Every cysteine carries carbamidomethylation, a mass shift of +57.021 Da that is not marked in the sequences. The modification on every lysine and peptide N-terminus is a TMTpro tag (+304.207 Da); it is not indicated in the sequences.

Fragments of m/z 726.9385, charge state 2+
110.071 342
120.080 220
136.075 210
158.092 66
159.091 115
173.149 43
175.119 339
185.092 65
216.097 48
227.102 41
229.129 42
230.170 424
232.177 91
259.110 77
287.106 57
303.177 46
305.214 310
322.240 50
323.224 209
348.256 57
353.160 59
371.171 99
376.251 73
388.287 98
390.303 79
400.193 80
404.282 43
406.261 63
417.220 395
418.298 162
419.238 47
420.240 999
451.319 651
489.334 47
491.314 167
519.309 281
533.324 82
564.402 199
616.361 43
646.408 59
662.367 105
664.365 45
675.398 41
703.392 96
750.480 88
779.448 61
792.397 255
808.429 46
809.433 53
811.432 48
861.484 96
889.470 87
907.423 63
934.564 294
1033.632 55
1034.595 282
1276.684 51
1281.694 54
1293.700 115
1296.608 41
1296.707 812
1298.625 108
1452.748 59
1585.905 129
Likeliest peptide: DVPSWLK
Confidence: secure, 99%
Modified residues: only the fixed ones | Formula: C56[13C]14H111N11[15N]4O17 | From protein: Protein Smaug homolog 2 (Samd4b, Q80XS6) | Species: Mus musculus | Neutral mass: 1451.862 Da
Marked peaks: 159.09 = imm W | 305.21 = tag ion | 353.16 = int PSW-H2O | 371.17 = int PSW | 420.24 = b1 | 451.32 = y1 | 491.31 = a2 | 519.31 = b2 | 564.40 = y2 | 616.36 = b3 | 675.40 = a4 | 703.39 = b4 | 750.48 = y3 | 889.47 = b5 | 934.56 = y5 | 1033.63 = y6

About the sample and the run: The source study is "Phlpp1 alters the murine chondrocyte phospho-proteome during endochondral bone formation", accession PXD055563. organism=Mus musculus. Experimental condition: material: chondrocytes; extract: total protein (unenriched); fraction: 12. Enzymatic digestion was performed using trypsin. The spectra were recorded on Orbitrap Fusion Lumos.